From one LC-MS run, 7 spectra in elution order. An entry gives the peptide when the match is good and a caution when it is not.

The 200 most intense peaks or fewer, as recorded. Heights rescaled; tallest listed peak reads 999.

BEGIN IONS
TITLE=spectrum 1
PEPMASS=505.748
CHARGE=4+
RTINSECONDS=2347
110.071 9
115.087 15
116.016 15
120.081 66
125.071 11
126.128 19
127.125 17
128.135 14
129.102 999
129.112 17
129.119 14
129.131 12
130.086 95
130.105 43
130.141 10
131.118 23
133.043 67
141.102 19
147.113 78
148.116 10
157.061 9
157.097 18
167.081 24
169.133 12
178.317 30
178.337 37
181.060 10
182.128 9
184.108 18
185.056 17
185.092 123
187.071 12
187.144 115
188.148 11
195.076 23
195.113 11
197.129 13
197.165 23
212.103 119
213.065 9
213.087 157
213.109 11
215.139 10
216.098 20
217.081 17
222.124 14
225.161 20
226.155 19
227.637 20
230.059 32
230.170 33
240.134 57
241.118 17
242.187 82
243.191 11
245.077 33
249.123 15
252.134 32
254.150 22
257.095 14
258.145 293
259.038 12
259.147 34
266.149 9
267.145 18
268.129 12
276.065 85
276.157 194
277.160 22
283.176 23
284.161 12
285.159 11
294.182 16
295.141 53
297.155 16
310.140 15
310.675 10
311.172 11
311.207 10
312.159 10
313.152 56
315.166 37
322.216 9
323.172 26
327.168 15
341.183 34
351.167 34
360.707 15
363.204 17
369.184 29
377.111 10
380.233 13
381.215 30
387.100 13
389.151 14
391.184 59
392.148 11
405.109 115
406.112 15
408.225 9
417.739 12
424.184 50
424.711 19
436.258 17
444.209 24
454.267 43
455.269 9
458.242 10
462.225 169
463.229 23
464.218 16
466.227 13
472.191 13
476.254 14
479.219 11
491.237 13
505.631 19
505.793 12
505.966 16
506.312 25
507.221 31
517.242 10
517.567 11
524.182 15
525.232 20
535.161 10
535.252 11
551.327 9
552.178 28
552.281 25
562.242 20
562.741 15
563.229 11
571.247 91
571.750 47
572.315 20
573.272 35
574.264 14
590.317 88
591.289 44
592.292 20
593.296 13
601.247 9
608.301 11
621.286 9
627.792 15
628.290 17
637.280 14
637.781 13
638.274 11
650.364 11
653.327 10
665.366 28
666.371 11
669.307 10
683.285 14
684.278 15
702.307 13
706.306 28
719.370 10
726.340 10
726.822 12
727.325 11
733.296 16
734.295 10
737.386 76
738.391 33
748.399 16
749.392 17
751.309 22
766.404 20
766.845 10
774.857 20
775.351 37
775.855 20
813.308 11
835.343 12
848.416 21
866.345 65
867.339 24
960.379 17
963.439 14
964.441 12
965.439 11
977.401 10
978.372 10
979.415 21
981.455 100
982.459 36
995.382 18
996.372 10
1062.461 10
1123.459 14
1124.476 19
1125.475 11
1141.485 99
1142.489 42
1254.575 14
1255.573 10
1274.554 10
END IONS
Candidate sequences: not identified
Observed mass: 2018.963 Da

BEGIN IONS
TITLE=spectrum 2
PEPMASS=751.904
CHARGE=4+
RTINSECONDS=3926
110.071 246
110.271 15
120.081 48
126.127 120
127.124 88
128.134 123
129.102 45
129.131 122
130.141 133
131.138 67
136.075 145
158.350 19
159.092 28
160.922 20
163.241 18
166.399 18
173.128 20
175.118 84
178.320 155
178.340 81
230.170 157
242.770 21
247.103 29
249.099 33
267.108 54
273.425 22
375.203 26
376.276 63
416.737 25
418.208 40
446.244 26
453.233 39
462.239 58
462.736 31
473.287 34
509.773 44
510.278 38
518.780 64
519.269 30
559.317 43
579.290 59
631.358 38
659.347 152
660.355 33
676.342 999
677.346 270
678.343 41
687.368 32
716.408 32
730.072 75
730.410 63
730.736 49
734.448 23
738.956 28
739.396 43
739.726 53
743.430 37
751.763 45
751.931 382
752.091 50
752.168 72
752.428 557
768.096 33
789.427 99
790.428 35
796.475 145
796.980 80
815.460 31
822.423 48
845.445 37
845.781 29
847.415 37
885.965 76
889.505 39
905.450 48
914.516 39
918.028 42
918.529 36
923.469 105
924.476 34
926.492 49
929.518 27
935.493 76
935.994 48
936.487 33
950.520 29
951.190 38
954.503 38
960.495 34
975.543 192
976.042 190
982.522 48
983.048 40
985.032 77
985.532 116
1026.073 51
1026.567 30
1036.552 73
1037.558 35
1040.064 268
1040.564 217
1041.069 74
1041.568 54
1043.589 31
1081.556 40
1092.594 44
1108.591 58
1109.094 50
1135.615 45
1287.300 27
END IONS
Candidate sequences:
* DK(tmt)GEYTLVVK(tmt)WGDEHIPGSPYR - almost certain, 99%
Theoretical neutral mass: 3003.5860 Da
Cleavages seen: 16 of 21
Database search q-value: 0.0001
Observed mass: 3003.587 Da
Stretches of unproven order: D1-K2, G3-E4, G18-Y21
Peak labels:
175.118,y1+
579.290,y5+
676.342,y6+
789.427,y7+
926.492,y8+
885.965,y13++
935.493,y14++
985.032,y15++
473.287,b2+
659.347,b4+
822.423,b5+
923.469,b6+
462.239,b6++
1036.552,b7+
518.780,b7++
1135.615,b8+
796.475,b10++
889.505,b11++
918.028,b12++
975.543,b13++
1040.064,b14++
1108.591,b15++
739.396,b15+++
418.208,y3-NH3+
519.269,y9-H2O++
905.450,b6-H2O+
453.233,b6-H2O++
509.773,b7-H2O++
559.317,b8-H2O++
631.358,a4+
249.099,int. EH-H2O
267.108,int. EH
110.071,H immonium
136.075,Y immonium
159.092,W immonium
230.170,tag ion
126.127,tag reporter
127.124,tag reporter
128.134,tag reporter
129.131,tag reporter
130.141,tag reporter
131.138,tag reporter
510.278,b7-H2O++ isotope
660.355,b4+ isotope
677.346,y6+ isotope
739.726,b15+++ isotope
790.428,y7+ isotope
796.980,b10++ isotope
918.529,b12++ isotope
924.476,b6+ isotope
935.994,y14++ isotope
976.042,b13++ isotope
985.532,y15++ isotope
1037.558,b7+ isotope
1040.564,b14++ isotope
1041.069,b14++ 2nd isotope
1041.568,b14++ 3rd isotope
1109.094,b15++ isotope

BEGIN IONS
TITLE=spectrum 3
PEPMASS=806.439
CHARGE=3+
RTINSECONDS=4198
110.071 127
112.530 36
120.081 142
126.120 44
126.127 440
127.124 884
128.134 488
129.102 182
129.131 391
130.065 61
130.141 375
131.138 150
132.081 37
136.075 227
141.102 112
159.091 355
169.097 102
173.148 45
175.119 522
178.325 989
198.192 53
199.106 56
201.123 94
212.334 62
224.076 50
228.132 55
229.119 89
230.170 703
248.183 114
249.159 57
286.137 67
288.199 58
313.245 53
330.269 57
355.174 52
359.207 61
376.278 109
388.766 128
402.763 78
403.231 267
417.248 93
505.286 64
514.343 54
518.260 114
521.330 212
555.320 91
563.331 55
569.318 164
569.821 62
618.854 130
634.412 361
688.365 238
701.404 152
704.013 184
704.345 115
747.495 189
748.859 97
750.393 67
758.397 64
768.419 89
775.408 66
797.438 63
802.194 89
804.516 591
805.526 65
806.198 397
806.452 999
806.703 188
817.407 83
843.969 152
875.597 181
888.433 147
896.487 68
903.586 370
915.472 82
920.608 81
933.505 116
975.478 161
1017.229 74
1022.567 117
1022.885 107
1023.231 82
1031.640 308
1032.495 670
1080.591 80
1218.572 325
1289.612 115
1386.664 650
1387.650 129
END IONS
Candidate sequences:
* K(tmt)YLLGVQPAWGSAEAVDIDR - almost certain, 99%
Theoretical neutral mass: 2416.2953 Da
Cleavages seen: 16 of 19
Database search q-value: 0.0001
Observed mass: 2416.295 Da
Stretches of unproven order: K1-Y2, A15-V16, I18-D19
Peak labels:
175.119,y1+
403.231,y3+
518.260,y4+
688.365,y6+
817.407,y7+
888.433,y8+
975.478,y9+
1032.495,y10+
1218.572,y11+
1289.612,y12+
1386.664,y13+
521.330,b2+
634.412,b3+
747.495,b4+
804.516,b5+
402.763,b5++
903.586,b6+
1031.640,b7+
748.859,y14-H2O++
330.269,a1+
875.597,a6+
141.102,int. PA-CO
169.097,int. PA
201.123,int. DI-CO
228.132,int. VQ
229.119,int. DI
355.174,int. PAW
136.075,Y immonium
159.091,W immonium
230.170,tag ion
126.120,tag reporter
126.127,tag reporter
127.124,tag reporter
128.134,tag reporter
129.131,tag reporter
130.141,tag reporter
131.138,tag reporter
805.526,b5+ isotope

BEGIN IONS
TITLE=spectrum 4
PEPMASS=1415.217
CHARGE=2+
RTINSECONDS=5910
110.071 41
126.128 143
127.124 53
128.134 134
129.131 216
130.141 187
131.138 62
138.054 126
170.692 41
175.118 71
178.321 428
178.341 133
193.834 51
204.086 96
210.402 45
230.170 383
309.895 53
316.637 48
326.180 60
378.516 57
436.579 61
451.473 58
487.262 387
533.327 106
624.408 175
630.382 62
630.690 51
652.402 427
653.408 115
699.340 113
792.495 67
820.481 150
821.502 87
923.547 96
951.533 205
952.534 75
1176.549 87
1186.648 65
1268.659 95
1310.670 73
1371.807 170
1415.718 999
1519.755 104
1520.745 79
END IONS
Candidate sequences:
* FFK(tmt)PAMPFDLMVYVTNPDGSPAR - highly likely, 90%
Theoretical neutral mass: 2828.4233 Da
Cleavages seen: 8 of 22
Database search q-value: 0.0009
Observed mass: 2828.419 Da
Stretches of unproven order: F1-K3, P4-A5, P7-D9, L10-V12, Y13-N16, P17-D18, G19-A22
Peak labels:
175.118,y1+
487.262,y5+
699.340,y7+
1176.549,y11+
1519.755,y14+
652.402,b3+
820.481,b5+
951.533,b6+
1310.670,b9+
326.180,y3-NH3+
624.408,a3+
792.495,a5+
230.170,tag ion
126.128,tag reporter
127.124,tag reporter
128.134,tag reporter
129.131,tag reporter
130.141,tag reporter
131.138,tag reporter
653.408,b3+ isotope
952.534,b6+ isotope

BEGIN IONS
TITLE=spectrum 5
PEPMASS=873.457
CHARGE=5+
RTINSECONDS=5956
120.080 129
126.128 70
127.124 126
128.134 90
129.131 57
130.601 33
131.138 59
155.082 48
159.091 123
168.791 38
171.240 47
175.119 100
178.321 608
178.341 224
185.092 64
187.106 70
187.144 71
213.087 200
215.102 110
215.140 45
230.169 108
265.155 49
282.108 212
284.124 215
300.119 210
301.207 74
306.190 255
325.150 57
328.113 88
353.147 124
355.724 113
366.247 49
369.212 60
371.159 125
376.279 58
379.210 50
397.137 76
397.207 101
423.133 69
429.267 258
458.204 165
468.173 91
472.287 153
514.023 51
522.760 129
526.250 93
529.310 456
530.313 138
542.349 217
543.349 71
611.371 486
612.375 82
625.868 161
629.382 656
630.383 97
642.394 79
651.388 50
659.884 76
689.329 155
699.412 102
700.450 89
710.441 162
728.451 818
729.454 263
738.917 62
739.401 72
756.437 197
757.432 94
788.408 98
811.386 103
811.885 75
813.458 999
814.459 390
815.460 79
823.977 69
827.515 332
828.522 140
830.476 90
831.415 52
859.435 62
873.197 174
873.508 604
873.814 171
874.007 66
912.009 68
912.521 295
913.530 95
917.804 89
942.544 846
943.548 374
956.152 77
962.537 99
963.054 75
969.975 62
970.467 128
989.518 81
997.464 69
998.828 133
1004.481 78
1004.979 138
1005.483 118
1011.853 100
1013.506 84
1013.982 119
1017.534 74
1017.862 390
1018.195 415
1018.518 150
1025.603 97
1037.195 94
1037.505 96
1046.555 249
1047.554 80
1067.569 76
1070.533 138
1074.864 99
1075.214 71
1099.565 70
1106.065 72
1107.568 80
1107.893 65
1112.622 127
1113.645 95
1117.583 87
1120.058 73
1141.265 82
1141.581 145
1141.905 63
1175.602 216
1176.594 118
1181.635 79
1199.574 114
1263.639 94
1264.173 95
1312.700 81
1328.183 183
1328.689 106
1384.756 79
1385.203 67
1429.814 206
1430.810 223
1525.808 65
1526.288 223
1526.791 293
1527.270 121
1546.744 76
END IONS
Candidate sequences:
* (tmt)-AQLSVVDPDSAPGEIEYEVQRAPHN(deam)GFLSLVGGGLGPVTR isolated at M+1 - highly likely, 85%
* something unlisted - less likely, 15%
Theoretical neutral mass: 4361.2495 Da
Cleavages seen: 20 of 39
Observed mass: 4362.249 Da (M+1 peak)
Stretches of unproven order: P8-A11, P12-Y17, E18-V19, Q20-N25, G26-S29, P37-T39
Peak labels:
175.119,y1+
472.287,y4+
529.310,y5+
265.155,y5++
642.394,y6+
699.412,y7+
756.437,y8+
813.458,y9+
912.521,y10+
1025.603,y11+
1429.814,y15+
1067.569,y21++
1181.635,y23++
1017.534,y29+++
301.207,b1+
429.267,b2+
542.349,b3+
629.382,b4+
728.451,b5+
827.515,b6+
942.544,b7+
1312.700,b11+
739.401,y8-NH3+
611.371,b4-H2O+
710.441,b5-H2O+
700.450,a5+
155.082,int. PG
185.092,int. DP-CO
187.106,int. SV
213.087,int. DP
215.102,int. VD
282.108,int. PDS-H2O
284.124,int. PGE
300.119,int. PDS
328.113,int. DPD
371.159,int. PDSA
397.207,int. PGEI
526.250,int. PGEIE
120.080,F immonium
230.169,tag ion
126.128,tag reporter
127.124,tag reporter
128.134,tag reporter
129.131,tag reporter
131.138,tag reporter
530.313,y5+ isotope
543.349,b3+ isotope
612.375,b4-H2O+ isotope
630.383,b4+ isotope
729.454,b5+ isotope
814.459,y9+ isotope
815.460,y9+ 2nd isotope
828.522,b6+ isotope
913.530,y10+ isotope
943.548,b7+ isotope
1017.862,y29+++ isotope
1018.195,y29+++ 2nd isotope
1430.810,y15+ isotope

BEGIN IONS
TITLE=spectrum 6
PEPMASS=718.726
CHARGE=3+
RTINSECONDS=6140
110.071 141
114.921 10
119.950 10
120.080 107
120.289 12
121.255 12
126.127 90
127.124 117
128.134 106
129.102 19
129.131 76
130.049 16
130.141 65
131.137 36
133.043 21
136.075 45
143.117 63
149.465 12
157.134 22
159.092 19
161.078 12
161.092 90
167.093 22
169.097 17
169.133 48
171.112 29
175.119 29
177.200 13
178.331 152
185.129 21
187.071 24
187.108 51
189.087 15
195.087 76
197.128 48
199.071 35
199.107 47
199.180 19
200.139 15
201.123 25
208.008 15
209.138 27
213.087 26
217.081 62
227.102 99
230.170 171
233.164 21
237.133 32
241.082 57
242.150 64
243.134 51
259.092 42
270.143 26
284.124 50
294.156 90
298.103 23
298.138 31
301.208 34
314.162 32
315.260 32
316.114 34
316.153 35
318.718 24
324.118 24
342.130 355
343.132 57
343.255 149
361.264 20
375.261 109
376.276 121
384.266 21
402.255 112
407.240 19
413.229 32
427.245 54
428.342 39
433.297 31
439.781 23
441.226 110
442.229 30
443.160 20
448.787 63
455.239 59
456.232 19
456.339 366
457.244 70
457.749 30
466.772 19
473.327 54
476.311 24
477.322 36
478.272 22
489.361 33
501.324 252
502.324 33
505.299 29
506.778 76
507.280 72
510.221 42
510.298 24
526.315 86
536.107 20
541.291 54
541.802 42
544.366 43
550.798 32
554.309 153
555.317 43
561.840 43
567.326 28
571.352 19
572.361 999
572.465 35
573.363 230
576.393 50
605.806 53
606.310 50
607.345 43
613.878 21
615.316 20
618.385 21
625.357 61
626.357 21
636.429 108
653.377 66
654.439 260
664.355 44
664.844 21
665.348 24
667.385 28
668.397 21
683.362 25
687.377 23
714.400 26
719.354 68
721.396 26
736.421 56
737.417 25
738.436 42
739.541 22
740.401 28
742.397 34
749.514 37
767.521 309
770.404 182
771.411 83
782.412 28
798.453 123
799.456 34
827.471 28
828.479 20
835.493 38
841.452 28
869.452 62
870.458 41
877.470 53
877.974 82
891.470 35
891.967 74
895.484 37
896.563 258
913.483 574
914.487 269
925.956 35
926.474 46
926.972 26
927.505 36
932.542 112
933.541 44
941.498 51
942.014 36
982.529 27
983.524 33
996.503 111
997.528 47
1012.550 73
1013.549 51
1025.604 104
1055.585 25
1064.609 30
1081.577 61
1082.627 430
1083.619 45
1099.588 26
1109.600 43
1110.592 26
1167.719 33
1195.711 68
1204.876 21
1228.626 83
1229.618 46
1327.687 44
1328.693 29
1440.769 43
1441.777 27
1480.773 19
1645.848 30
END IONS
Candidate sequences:
* (tmt)-ATVAPEDVSEVIFGHVLAA - almost certain, 99%
Theoretical neutral mass: 2153.1571 Da
Cleavages seen: 15 of 18
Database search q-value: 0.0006
Observed mass: 2153.156 Da
Stretches of unproven order: P5-E6, V16-L17
Peak labels:
161.092,y2+
510.298,y5+
567.326,y6+
714.400,y7+
827.471,y8+
1055.585,y10+
301.208,b1+
402.255,b2+
501.324,b3+
572.361,b4+
798.453,b6+
913.483,b7+
1012.550,b8+
1099.588,b9+
1228.626,b10+
1327.687,b11+
1440.769,b12+
891.470,b15++
997.528,b17++
895.484,b7-H2O+
1081.577,b9-H2O+
473.327,a3+
544.366,a4+
294.156,int. GHV
298.138,int. APE
324.118,int. PED-H2O
342.130,int. PED
407.240,int. GHVL
441.226,int. FGHV
455.239,int. IFGH
110.071,H immonium
120.080,F immonium
230.170,tag ion
126.127,tag reporter
127.124,tag reporter
128.134,tag reporter
129.131,tag reporter
130.141,tag reporter
131.137,tag reporter
343.132,int. PED isotope
442.229,int. FGHV isotope
502.324,b3+ isotope
573.363,b4+ isotope
799.456,b6+ isotope
828.479,y8+ isotope
914.487,b7+ isotope
1013.549,b8+ isotope
1328.693,b11+ isotope
1441.777,b12+ isotope

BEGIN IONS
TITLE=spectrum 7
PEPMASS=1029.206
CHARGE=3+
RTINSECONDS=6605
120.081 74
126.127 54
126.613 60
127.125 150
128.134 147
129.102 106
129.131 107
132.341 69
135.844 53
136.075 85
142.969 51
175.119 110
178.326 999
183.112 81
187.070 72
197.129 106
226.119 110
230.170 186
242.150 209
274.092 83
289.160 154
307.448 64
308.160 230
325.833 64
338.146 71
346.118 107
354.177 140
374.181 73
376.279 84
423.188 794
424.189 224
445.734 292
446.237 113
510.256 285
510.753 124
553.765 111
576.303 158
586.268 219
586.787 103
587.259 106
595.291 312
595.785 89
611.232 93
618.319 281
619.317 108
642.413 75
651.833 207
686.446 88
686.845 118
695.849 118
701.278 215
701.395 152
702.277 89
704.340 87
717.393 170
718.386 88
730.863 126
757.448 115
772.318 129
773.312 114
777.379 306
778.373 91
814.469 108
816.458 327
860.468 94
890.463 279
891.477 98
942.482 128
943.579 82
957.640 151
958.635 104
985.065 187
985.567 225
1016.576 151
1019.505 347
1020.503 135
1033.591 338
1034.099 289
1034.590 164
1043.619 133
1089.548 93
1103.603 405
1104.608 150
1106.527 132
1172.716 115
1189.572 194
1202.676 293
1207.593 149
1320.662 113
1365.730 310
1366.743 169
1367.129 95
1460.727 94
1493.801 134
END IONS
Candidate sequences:
* (tmt)-SC(cam)VSNIESTLSALQYVSSIVVSLENR isolated at M+1 - almost certain, 99%
Theoretical neutral mass: 3083.6012 Da
Cleavages seen: 17 of 25
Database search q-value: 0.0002
Observed mass: 3084.596 Da (M+1 peak)
Stretches of unproven order: S1-V3, S4-N5, S11-L13, S18-I19, S22-E24
Peak labels:
175.119,y1+
289.160,y2+
618.319,y5+
717.393,y6+
816.458,y7+
1016.576,y9+
1103.603,y10+
1202.676,y11+
1365.730,y12+
1493.801,y13+
576.303,b3+
777.379,b5+
890.463,b6+
1019.505,b7+
1106.527,b8+
1207.593,b9+
1320.662,b10+
1089.548,y20-NH3++
1189.572,b9-H2O+
1460.727,b12-H2O+
136.075,Y immonium
230.170,tag ion
126.127,tag reporter
127.125,tag reporter
128.134,tag reporter
129.131,tag reporter
619.317,y5+ isotope
1020.503,b7+ isotope
1104.608,y10+ isotope
1366.743,y12+ isotope

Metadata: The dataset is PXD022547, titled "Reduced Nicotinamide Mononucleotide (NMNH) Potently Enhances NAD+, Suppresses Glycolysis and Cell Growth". This sample is of Homo sapiens origin. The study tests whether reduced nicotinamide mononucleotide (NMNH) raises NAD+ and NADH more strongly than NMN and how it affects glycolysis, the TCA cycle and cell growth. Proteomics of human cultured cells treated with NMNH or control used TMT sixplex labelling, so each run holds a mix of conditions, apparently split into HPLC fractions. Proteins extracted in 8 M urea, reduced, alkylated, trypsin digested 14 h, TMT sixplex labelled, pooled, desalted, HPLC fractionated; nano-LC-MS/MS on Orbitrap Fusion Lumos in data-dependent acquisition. Sample conditions: material: cultured cells. The protease here was trypsin. Spectra were acquired by HCD fragmentation; the instrument was Orbitrap Fusion Lumos.